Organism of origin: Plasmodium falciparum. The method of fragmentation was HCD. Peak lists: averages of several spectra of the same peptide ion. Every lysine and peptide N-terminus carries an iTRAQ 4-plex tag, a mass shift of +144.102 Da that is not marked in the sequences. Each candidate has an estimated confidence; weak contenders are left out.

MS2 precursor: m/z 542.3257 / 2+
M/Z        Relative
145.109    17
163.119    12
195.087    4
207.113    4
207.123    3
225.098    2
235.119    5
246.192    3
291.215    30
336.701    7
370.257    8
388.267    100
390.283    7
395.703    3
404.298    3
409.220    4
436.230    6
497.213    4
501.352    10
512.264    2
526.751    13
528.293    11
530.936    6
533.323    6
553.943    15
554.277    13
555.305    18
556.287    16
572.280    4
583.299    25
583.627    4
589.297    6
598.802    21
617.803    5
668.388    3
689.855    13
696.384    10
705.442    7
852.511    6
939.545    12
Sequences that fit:
* SFGFLPK - 99%
PTMs: only the fixed ones
Elemental formula: C48[13C]6H82N10[15N]2O11
Monoisotopic mass: 1082.6368 Da
Matched intensity: 55%
Marked peaks: 145.109 (whole tag), 291.215 (y1), 370.257 (y2-H2O), 388.267 (y2), 436.230 (b3), 501.352 (y3), 533.323 (precursor-H2O^2), 555.305 (a4), 583.299 (b4), 668.388 (a5), 696.384 (b5), 705.442 (y5), 852.511 (y6)